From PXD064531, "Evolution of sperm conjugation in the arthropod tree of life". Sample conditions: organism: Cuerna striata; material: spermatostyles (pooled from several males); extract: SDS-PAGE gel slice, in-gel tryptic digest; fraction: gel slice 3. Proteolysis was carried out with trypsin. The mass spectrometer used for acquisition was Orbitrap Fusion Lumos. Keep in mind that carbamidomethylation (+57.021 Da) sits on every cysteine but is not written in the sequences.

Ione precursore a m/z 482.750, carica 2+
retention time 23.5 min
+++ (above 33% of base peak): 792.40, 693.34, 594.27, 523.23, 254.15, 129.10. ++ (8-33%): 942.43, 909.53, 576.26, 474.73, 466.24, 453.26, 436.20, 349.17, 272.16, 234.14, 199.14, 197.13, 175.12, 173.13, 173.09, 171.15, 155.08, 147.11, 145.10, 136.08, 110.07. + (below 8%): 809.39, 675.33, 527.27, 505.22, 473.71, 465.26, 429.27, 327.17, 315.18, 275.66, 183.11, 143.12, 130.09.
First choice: ATVVASSDSK
Match confidence: 0.99
Modifications: none; Elemental formula: C39H69N11O17; Calculated monoisotopic mass: 963.4873 Da; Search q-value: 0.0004; Precursor neutral mass: 963.485 Da; Order not fixed by the main ion series: A1-T2
Fragment matches:
129.10	y1-H2O
130.09	y1-NH3
145.10	a2
147.11	y1
155.08	b2-H2O
171.15	int(VV-CO)
173.09	b2
199.14	int(VV)
234.14	y2
254.15	b3-H2O
349.17	y3
436.20	y4
505.22	y5-H2O
523.23	y5
576.26	y6-H2O
594.27	y6
675.33	y7-H2O
693.34	y7
792.40	y8